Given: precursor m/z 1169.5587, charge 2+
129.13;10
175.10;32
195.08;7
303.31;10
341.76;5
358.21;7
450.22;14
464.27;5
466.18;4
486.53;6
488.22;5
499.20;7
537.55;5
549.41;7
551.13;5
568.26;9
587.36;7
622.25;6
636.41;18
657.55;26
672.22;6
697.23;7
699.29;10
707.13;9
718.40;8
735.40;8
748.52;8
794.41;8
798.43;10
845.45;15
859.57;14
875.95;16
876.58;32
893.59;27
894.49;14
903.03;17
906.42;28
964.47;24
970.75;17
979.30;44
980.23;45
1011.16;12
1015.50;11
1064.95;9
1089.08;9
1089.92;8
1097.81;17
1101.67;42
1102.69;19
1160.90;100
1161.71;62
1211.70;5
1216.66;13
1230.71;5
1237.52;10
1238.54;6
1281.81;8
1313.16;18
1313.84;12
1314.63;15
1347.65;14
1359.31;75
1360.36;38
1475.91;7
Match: GSSSSESLGAQMDHAGTVSVFKR, 0.99
Modifications: none; Formula: C96H156N30O36S; Share of listed intensity explained: 40%; Bond coverage: 13 of 22; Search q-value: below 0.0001; Measured neutral mass: 2337.103 Da; Residues whose order the peaks leave open: G1-S2, S3-S7, L8-A10, G16-V18
Assignments:
  175.10 y1
  303.31 y2
  450.22 y3
  549.41 y4
  622.25 b7
  636.41 y5
  718.40 y6-NH3
  845.45 b10-H2O
  876.58 y8-NH3
  893.59 y8
  894.49 y8 13C
  964.47 y9
  1097.81 y21 2+
  1101.67 y10
  1102.69 y10 13C
  1160.90 parent-H2O 2+
  1216.66 y11
  1237.52 b13
  1238.54 b13 13C
  1347.65 y12
  1475.91 y13

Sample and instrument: Species: Mus musculus. Digestion enzyme: trypsin. Acquisition: HCD on Orbitrap Fusion. MS2 resolution: low (0.5 m/z tolerance).